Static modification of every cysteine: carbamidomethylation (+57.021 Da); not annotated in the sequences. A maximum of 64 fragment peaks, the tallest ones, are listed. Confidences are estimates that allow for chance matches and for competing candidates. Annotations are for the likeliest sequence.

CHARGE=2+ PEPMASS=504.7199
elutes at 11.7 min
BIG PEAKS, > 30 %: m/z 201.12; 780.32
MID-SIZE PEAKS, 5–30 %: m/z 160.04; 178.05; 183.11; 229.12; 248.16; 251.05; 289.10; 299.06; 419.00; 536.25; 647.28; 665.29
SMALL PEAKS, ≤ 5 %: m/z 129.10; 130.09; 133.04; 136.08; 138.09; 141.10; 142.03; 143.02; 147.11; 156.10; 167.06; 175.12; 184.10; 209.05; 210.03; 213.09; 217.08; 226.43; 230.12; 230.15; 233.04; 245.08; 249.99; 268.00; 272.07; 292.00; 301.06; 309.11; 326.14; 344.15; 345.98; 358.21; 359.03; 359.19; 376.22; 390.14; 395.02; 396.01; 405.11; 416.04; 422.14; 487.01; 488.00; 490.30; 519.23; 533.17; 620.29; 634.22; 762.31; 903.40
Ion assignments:
ion	m/z
y1	147.11
y2	248.16
y3	376.22
y4	536.25
y5	665.29
y6	780.32
b2	229.12
b3	344.15
y1-H2O	129.10
y1-NH3	130.09
y2-H2O	230.15
y3-H2O	358.21
y3-NH3	359.19
y4-NH3	519.23
y5-H2O	647.28
y6-H2O	762.31
b3-H2O	326.14
a2	201.12
DE-CO internal	217.08
DE internal	245.08
CQ internal	289.10
CQT internal	390.14
DEC internal	405.11
DECQ internal	533.17
immonium C(cam)	133.04
Proposed peptides:
1) DLDECQTK	very strong
PTMs: only the fixed ones; Formula: C39H65N11O18S; Calculated monoisotopic mass: 1007.4230 Da; Precursor mass error: +2.3 ppm; Bonds covered: 6 of 7; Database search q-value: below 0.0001; Protein: Fibrillin-2 (FBN2, P35556); Position in protein: 2532-2539; Order taken from the database: D1-L2

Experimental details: The sample was taken from Homo sapiens. Sample conditions: material: conditioned medium; extract: GFP-trap immunoprecipitation after DTBP cross-linking. The sample was digested using trypsin. Spectra from Q Exactive HF, fragmentation method HCD.